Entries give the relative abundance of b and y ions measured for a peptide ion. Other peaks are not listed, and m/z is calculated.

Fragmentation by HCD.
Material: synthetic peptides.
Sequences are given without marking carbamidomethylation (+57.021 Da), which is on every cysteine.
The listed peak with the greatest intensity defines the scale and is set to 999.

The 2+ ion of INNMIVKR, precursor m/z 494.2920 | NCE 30
175.119 <395> y1,
228.134 <453> b2,
303.214 <140> y2,
323.707 <19> y5 2+,
342.177 <304> b3,
380.729 <190> y6 2+,
402.282 <375> y3,
437.750 <827> y7 2+,
473.218 <102> b4,
515.366 <607> y4,
586.302 <30> b5,
646.407 <447> y5,
760.450 <999> y6,
874.493 <701> y7

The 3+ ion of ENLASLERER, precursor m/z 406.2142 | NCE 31
175.119 <125> y1,
230.635 <90> y3 2+,
244.093 <40> b2,
295.156 <66> y4 2+,
304.162 <29> y2,
351.698 <104> y5 2+,
395.214 <999> y6 2+,
430.733 <915> y7 2+,
460.263 <17> y3,
487.275 <403> y8 2+,
544.296 <102> y9 2+,
589.305 <12> y4,
702.389 <6> y5,
789.421 <11> y6,
860.458 <6> y7

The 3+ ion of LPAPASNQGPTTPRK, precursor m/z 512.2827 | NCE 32
147.113 <115> y1,
211.144 <211> b2,
282.181 <92> b3,
350.211 <150> y6 2+,
378.722 <84> y7 2+,
400.267 <138> y3,
450.271 <44> b5,
501.314 <89> y4,
537.303 <28> b6,
543.289 <93> y10 2+,
578.807 <102> y11 2+,
602.362 <120> y5,
627.333 <999> y12 2+,
651.346 <74> b7,
662.852 <452> y13 2+,
699.415 <342> y6,
711.378 <132> y14 2+,
756.436 <319> y7,
836.426 <51> b9,
998.538 <33> y9,
1085.570 <28> y10,
1156.607 <30> y11

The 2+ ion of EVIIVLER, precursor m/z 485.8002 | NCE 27
175.119 <55> y1,
229.118 <294> b2,
258.661 <6> y4 2+,
304.162 <75> y2,
315.203 <46> y5 2+,
342.202 <115> b3,
371.745 <43> y6 2+,
417.246 <411> y3,
421.279 <2> y7 2+,
455.286 <27> b4,
516.314 <999> y4,
554.355 <7> b5,
629.398 <749> y5,
742.482 <578> y6,
841.551 <8> y7

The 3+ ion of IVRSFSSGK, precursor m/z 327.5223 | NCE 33
147.113 <999> y1,
204.134 <872> y2,
291.166 <470> y3,
369.261 <103> b3,
378.198 <284> y4,
384.704 <140> y7 2+,
434.238 <894> y8 2+,
456.293 <77> b4,
525.267 <70> y5,
603.361 <79> b5,
612.299 <151> y6,
768.400 <47> y7

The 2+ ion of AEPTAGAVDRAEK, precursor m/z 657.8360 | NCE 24
147.113 <20> y1,
201.087 <39> b2,
276.155 <4> y2,
298.140 <3> b3,
399.187 <10> b4,
458.746 <8> y9 2+,
470.225 <22> b5,
484.743 <8> b10 2+,
503.294 <36> y4,
509.270 <3> y10 2+,
527.246 <12> b6,
557.796 <999> y11 2+,
584.783 <3> b12 2+,
598.283 <12> b7,
618.321 <17> y5,
622.318 <21> y12 2+,
697.352 <8> b8,
717.389 <26> y6,
788.426 <15> y7,
812.378 <11> b9,
845.448 <75> y8,
916.485 <33> y9,
968.480 <9> b10,
1017.532 <16> y10,
1039.517 <7> b11,
1114.585 <52> y11,
1168.559 <21> b12

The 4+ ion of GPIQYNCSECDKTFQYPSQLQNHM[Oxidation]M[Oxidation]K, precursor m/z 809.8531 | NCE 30
147.113 <37> y1,
155.081 <999> b2,
268.166 <406> b3,
294.148 <29> y2,
396.224 <237> b4,
441.184 <73> y3,
467.218 <38> y7 2+,
559.287 <141> b5,
578.242 <67> y4,
623.289 <370> y10 2+,
673.330 <88> b6,
704.821 <199> y11 2+,
729.992 <31> y17 3+,
820.344 <115> y6,
833.361 <28> b7,
842.385 <61> y13 2+,
855.361 <66> y20 3+,
892.908 <65> y14 2+,
893.375 <166> y21 3+,
914.885 <23> b15 2+,
920.393 <33> b8,
933.428 <144> y7,
947.729 <89> y22 3+,
1049.436 <33> b9,
1060.461 <36> y25 3+,
1061.487 <61> y8,
1094.485 <33> y17 2+,
1148.519 <75> y9,
1202.522 <69> y19 2+,
1245.571 <239> y10

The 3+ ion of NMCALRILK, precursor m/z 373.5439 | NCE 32
147.113 <999> y1,
187.144 <18> y3 2+,
246.091 <56> b2,
260.197 <299> y2,
265.195 <95> y4 2+,
321.737 <321> y5 2+,
357.255 <855> y6 2+,
373.281 <109> y3,
437.271 <703> y7 2+,
502.791 <39> y8 2+,
529.382 <281> y4,
642.466 <523> y5,
713.503 <549> y6,
873.534 <226> y7

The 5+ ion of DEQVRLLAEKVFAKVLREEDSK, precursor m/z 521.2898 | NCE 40
147.113 <388> y1,
234.145 <999> y2,
245.077 <230> b2,
314.656 <32> b5 2+,
349.172 <48> y3,
373.135 <37> b3,
392.219 <18> y10 3+,
438.725 <44> y7 2+,
488.259 <77> y8 2+,
516.963 <37> y13 3+,
543.310 <27> b14 3+,
552.306 <152> y9 2+,
583.656 <77> y15 3+,
587.825 <278> y10 2+,
661.359 <508> y11 2+,
709.076 <114> b18 3+,
710.893 <241> y12 2+,
741.389 <61> b6,
744.102 <23> y19 3+,
763.358 <42> y6,
774.941 <67> y13 2+,
839.462 <36> y14 2+,
874.981 <37> y15 2+,
876.442 <133> y7,
975.511 <133> y8,
1103.605 <47> y9,
1174.643 <26> y10

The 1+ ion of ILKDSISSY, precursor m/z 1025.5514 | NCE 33
182.081 <28> y1,
227.175 <201> b2,
269.113 <49> y2,
355.270 <117> b3,
356.145 <105> y3,
470.297 <742> b4,
557.329 <999> b5,
670.413 <603> b6,
757.445 <281> b7,
799.383 <723> y7,
844.477 <167> b8,
912.467 <114> y8